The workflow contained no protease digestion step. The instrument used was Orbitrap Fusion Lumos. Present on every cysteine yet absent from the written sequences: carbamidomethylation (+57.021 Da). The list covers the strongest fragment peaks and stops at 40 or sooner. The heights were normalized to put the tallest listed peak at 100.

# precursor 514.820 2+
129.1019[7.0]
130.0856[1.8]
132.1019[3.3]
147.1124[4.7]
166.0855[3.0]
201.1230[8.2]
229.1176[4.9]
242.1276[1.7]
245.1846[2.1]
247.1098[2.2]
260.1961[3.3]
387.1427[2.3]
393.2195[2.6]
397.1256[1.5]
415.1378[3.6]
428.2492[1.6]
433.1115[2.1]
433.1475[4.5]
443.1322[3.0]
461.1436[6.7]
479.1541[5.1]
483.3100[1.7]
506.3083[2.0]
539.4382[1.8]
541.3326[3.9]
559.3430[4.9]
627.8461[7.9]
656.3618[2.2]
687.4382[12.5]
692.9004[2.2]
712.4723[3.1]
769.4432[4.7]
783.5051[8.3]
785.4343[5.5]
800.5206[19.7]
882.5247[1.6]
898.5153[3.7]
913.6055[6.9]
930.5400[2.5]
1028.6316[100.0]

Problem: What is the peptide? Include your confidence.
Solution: DLIKDALLK
Match confidence: 0.95

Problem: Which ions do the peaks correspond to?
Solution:
ion	m/z
prec	1028.63
y7	800.52
y6	687.44
a2	201.12
y1-H2O	129.10
y8	913.61
b2	229.12
y5	559.34
y1	147.11
b7	769.44
y5-H2O	541.33
y2	260.20
b6	656.36
prec-NH3++	506.31
y1-NH3	130.09
internal IKDA	428.25
b8	882.52

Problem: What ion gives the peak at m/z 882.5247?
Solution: Assignment for m/z 882.5247: b8, i.e. the first 8 residues (DLIKDALL), charge 1+.

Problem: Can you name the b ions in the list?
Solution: b2, b6, b7 and b8.